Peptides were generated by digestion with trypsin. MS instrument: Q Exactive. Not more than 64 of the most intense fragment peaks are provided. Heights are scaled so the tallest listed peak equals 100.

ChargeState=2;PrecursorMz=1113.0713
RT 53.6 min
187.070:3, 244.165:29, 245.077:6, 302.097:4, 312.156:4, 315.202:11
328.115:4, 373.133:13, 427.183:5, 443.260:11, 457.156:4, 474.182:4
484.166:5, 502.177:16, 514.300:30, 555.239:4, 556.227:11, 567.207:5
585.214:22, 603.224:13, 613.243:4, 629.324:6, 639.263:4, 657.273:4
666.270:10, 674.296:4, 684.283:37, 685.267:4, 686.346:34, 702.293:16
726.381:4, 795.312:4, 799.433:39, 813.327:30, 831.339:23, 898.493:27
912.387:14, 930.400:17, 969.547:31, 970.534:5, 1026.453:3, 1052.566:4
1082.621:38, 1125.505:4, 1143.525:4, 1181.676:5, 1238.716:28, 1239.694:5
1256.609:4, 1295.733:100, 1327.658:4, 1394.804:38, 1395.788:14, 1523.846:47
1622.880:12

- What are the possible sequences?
  AGEDETVEVGGVLAVIGDAGAAPK
Posterior probability: 0.99

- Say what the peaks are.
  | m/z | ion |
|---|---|
| 1295.733 | y15 |
| 1523.846 | y17 |
| 799.433 | y9 |
| 1082.621 | y12 |
| 1394.804 | y16 |
| 684.283 | b7-H2O |
| 686.346 | y8 |
| 969.547 | y11 |
| 514.300 | y6 |
| 813.327 | b8-H2O |
| 244.165 | y2 |
| 1238.716 | y14 |
| 898.493 | y10 |
| 831.339 | b8 |
| 585.214 | b6-H2O |
| 930.400 | b9 |
| 502.177 | b5 |
| 702.293 | b7 |
| 912.387 | b9-H2O |
| 603.224 | b6 |
| 373.133 | b4 |
| 1622.880 | y18 |
| 443.260 | y5 |
| 315.202 | y3 |
| 245.077 | int. ED |
| 629.324 | y7 |
| 1181.676 | y13 |
| 484.166 | b5-H2O |
| 1256.609 | b13 |
| 674.296 | a7 |
| 302.097 | int. GED |
| 1125.505 | b12-H2O |
| 1143.525 | b12 |
| 474.182 | a5 |
| 1327.658 | b14 |
| 1026.453 | b11-H2O |
| 187.070 | int. GE |

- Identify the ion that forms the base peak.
  The signal at m/z 1295.733 corresponds to y15, namely the last 15 residues (GGVLAVIGDAGAAPK), charge 1+.

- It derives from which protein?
  Dihydrolipoamide acetyltransferase component of pyruvate dehydrogenase complex (RAM_11045, A0A9R0NU52), residues 192 to 215.

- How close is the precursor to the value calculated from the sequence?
  The mass error is +2.6 ppm, as the calculated m/z is 1113.0684.